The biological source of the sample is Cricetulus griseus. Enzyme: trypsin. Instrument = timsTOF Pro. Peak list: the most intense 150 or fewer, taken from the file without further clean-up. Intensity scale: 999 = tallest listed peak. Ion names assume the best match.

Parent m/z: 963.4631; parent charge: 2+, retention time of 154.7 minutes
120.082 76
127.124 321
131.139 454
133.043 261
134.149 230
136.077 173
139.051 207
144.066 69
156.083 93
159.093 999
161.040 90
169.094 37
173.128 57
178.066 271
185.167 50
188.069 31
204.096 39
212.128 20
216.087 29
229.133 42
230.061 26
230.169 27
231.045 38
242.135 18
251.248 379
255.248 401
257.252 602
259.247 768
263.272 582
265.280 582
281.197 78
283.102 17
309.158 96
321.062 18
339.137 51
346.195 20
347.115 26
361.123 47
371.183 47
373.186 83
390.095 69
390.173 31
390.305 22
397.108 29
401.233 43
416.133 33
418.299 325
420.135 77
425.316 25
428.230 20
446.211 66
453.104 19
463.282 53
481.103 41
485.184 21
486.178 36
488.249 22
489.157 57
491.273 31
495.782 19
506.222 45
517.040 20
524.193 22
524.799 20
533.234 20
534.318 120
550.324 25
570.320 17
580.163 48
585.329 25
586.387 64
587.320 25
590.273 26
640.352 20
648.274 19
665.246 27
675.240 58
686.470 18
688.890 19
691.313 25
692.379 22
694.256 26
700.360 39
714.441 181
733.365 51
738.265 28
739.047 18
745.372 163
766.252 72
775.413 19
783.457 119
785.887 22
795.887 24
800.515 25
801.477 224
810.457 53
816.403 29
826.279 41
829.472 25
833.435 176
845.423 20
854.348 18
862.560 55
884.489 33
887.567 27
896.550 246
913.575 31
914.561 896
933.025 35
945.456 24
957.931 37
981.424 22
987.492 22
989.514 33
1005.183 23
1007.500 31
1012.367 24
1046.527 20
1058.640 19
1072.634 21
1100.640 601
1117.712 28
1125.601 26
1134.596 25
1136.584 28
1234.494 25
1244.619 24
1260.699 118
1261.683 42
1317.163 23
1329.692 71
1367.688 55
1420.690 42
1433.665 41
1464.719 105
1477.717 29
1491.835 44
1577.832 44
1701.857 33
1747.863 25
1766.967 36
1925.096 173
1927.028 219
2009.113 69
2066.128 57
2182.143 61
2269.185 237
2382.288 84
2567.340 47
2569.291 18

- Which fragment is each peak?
  159.093 [imm W], 914.561 [b6], 1100.640 [b7], 131.139 [reporter ion], 418.299 [b1], 127.124 [reporter ion], 133.043 [imm C(cam)], 896.550 [b6-H2O], 134.149 [reporter ion], 801.477 [b5], 714.441 [b4], 783.457 [b5-H2O], 420.135 [internal-C[Carbamidomethyl]C[Carbamidomethyl]V], 586.387 [b3], 580.163 [internal-C[Carbamidomethyl]C[Carbamidomethyl]C[Carbamidomethyl]V], 506.222 [y4], 1420.690 [b9], 826.279 [y6], 1012.367 [y7], 390.305 [a1], 346.195 [y3]

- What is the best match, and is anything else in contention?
  [TMTpro]-LPAQSIWC[Carbamidomethyl]C[Carbamidomethyl]C[Carbamidomethyl]VLD
Certainty: very high, 99%

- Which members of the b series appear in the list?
  b1, b3, b4, b5, b6, b7 and b9.

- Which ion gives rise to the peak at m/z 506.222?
  m/z 506.222 is labelled y4, which refers to the last 4 residues (CVLD), charge 1+.

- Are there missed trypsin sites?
  Zero.

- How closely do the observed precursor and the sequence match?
  Error -2.8 ppm vs. calculated m/z 963.4658.